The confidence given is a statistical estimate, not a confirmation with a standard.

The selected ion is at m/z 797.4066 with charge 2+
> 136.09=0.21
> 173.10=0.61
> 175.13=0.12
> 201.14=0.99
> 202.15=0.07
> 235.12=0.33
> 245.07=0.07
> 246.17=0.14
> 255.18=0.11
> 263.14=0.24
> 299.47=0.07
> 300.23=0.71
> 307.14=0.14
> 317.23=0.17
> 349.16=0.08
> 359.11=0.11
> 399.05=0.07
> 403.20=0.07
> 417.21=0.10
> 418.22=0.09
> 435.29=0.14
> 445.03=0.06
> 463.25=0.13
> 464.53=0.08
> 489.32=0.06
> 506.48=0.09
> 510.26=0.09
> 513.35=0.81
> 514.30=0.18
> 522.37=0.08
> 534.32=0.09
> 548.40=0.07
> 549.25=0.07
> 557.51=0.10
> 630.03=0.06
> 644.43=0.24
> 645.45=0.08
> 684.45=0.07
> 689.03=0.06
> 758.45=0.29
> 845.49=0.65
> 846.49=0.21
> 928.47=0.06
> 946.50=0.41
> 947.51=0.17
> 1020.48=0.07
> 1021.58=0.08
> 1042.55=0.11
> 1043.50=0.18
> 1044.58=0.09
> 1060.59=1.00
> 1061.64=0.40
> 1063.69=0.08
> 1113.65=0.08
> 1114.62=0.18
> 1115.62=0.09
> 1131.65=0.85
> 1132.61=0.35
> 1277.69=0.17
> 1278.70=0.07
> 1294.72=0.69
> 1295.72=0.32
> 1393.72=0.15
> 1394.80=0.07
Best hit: SIVYANTSNMPVAAR (high)
Chemical formula: C68H112N20O22S
Precursor error: +0.4 ppm
Share of listed intensity explained: 81%
Bonds covered: 12 of 14
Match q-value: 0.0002
Protein: A-type ATP synthase subunit A (atpA, F4BZ02)
Species: Methanothrix soehngenii
Precursor neutral mass: 1592.799 Da
Assignments:
> 136.09=0.21 "imm(Y)"
> 173.10=0.61 "a2"
> 175.13=0.12 "y1"
> 201.14=0.99 "b2"
> 202.15=0.07 "?"
> 235.12=0.33 "?"
> 245.07=0.07 "?"
> 246.17=0.14 "y2"
> 255.18=0.11 "?"
> 263.14=0.24 "?"
> 299.47=0.07 "?"
> 300.23=0.71 "b3"
> 307.14=0.14 "?"
> 317.23=0.17 "y3"
> 349.16=0.08 "?"
> 359.11=0.11 "?"
> 399.05=0.07 "?"
> 403.20=0.07 "?"
> 417.21=0.10 "?"
> 418.22=0.09 "?"
> 435.29=0.14 "a4"
> 445.03=0.06 "?"
> 463.25=0.13 "b4"
> 464.53=0.08 "?"
> 489.32=0.06 "?"
> 506.48=0.09 "?"
> 510.26=0.09 "?"
> 513.35=0.81 "y5"
> 514.30=0.18 "y5 iso1"
> 522.37=0.08 "?"
> 534.32=0.09 "b5"
> 548.40=0.07 "?"
> 549.25=0.07 "?"
> 557.51=0.10 "y11-H2O^2+"
> 630.03=0.06 "?"
> 644.43=0.24 "y6"
> 645.45=0.08 "y6 iso1"
> 684.45=0.07 "?"
> 689.03=0.06 "?"
> 758.45=0.29 "y7"
> 845.49=0.65 "y8"
> 846.49=0.21 "y8 iso1"
> 928.47=0.06 "y9-H2O"
> 946.50=0.41 "y9"
> 947.51=0.17 "y9 iso1"
> 1020.48=0.07 "?"
> 1021.58=0.08 "?"
> 1042.55=0.11 "y10-H2O"
> 1043.50=0.18 "y10-NH3"
> 1044.58=0.09 "y10-NH3 iso1"
> 1060.59=1.00 "y10"
> 1061.64=0.40 "y10 iso1"
> 1063.69=0.08 "?"
> 1113.65=0.08 "y11-H2O"
> 1114.62=0.18 "y11-NH3"
> 1115.62=0.09 "y11-NH3 iso1"
> 1131.65=0.85 "y11"
> 1132.61=0.35 "y11 iso1"
> 1277.69=0.17 "b12"
> 1278.70=0.07 "b12 iso1"
> 1294.72=0.69 "y12"
> 1295.72=0.32 "y12 iso1"
> 1393.72=0.15 "y13"
> 1394.80=0.07 "y13 iso1"

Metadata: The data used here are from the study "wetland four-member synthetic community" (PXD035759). Recorded for this sample: organism: Ruminiclostridium cellulolyticum + Desulfovibrio vulgaris + Methanospirillum hungatei + Methanosaeta concilii; strain: H10 + Hildenborough + JF-1 + GP6; material: cells (quad-culture cell pellet); medium: modified VM medium with 10 g/L cellulose. Digest: trypsin. These are HCD spectra acquired on LTQ Orbitrap Elite. Fragment m/z values are accurate only to about 0.5.